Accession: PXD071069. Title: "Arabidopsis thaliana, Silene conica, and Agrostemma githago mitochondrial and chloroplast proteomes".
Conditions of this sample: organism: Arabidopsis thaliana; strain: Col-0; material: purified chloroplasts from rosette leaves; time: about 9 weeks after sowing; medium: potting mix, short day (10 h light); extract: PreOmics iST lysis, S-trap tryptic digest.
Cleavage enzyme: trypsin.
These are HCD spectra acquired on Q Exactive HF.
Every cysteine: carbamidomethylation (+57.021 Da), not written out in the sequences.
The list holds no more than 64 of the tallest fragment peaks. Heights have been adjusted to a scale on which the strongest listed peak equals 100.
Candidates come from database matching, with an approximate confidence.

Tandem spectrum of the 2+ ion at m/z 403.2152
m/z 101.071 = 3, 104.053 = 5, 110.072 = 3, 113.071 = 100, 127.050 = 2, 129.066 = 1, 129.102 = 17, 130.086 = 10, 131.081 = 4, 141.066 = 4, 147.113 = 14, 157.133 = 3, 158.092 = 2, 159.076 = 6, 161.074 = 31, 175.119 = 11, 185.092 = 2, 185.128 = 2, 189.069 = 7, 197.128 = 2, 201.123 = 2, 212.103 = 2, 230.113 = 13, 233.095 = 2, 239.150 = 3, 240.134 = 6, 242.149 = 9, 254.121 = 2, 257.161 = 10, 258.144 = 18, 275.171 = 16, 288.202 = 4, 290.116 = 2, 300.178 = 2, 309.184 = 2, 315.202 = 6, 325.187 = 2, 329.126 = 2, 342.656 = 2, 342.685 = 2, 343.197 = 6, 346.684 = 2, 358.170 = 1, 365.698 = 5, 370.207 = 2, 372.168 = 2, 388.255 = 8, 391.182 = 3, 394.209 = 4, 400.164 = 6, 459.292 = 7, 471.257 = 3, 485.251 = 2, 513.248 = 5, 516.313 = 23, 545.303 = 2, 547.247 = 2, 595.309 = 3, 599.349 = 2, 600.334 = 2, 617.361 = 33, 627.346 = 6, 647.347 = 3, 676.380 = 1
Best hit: GMTGAIQK
Probability: 0.99
Modified residues: none
Calculated monoisotopic mass: 804.4164 Da
Precursor mass error: -0.7 ppm
Backbone bonds with an ion: 6 of 7
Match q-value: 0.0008
Order taken from the database: G1-M2
Fragment annotation:
m/z 101.071: imm(Q)
m/z 104.053: imm(M)
m/z 129.066: internal-GA
m/z 129.102: y(1)-18
m/z 130.086: y(1)-17
m/z 131.081: internal-TG-28
m/z 141.066: internal-TG-18
m/z 147.113: y(1)
m/z 157.133: internal-AI-28
m/z 159.076: internal-TG
m/z 161.074: a(2)
m/z 185.128: internal-AI
m/z 189.069: b(2)
m/z 212.103: internal-TGA-18
m/z 230.113: internal-TGA
m/z 233.095: internal-MT
m/z 242.149: internal-IQ
m/z 257.161: y(2)-18
m/z 258.144: y(2)-17
m/z 275.171: y(2)
m/z 290.116: b(3)
m/z 300.178: y(6)-18(2+)
m/z 309.184: y(6)(2+)
m/z 329.126: b(4)-18
m/z 343.197: internal-TGAI
m/z 365.698: y(7)-18(2+)
m/z 370.207: internal-GAIQ
m/z 388.255: y(3)
m/z 394.209: precursor-18(2+)
m/z 400.164: b(5)-18
m/z 459.292: y(4)
m/z 513.248: b(6)-18
m/z 516.313: y(5)
m/z 599.349: y(6)-18
m/z 600.334: y(6)-17
m/z 617.361: y(6)